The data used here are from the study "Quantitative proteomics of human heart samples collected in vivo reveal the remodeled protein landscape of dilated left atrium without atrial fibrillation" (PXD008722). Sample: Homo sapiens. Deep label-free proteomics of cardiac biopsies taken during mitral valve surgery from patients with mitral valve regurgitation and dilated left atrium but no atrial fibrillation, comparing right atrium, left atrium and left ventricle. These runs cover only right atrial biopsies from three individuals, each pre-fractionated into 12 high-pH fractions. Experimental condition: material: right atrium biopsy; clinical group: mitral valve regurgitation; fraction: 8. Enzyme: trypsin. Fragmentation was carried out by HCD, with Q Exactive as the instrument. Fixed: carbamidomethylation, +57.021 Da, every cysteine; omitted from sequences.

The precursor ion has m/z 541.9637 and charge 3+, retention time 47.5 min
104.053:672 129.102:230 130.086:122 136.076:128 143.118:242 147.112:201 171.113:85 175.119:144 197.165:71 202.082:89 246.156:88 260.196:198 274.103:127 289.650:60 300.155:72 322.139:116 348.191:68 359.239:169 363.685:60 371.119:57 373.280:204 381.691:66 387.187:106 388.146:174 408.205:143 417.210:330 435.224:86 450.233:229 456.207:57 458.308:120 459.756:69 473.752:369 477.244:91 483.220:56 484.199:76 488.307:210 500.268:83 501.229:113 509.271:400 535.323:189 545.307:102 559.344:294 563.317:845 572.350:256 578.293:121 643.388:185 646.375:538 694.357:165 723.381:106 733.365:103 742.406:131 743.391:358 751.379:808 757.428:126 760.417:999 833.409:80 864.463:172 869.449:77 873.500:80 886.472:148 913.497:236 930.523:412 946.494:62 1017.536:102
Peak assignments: 760.42 (y7), 563.32 (b5), 751.38 (b7), 104.05 (M immonium), 646.38 (y6), 930.52 (y9), 743.39 (y7-17), 559.34 (y5), 143.12 (int(GL-28)), 913.50 (y9-17), 129.10 (y1-18), 450.23 (b4), 488.31 (y4), 373.28 (y3), 147.11 (y1), 260.20 (y2), 535.32 (a5), 388.15 (int(NSAD)), 864.46 (b8), 694.36 (b6), 742.41 (y7-18), 136.08 (Y immonium), 274.10 (int(SAD)), 130.09 (y1-17), 322.14 (int(SAY)), 387.19 (int(SADL)), 723.38 (a7), 733.37 (b7-18), 545.31 (b5-18), 202.08 (int(NS)), 435.22 (int(SAYL)), 171.11 (int(GL)), 873.50 (y8), 300.16 (int(ADL)), 348.19 (int(AYL))
Assignment: KSAYLMGLNSADLLK
Chance of being right: 99%
Modifications: none
Theoretical neutral mass: 1622.8702 Da
Precursor mass error: -0.6 ppm
Explained intensity: 70%
Cleavages seen: 11 of 14
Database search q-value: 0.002
Measured neutral mass: 1622.869 Da
Peptide ends: one end was not made by the enzyme
Residues whose order the peaks leave open: K1-Y4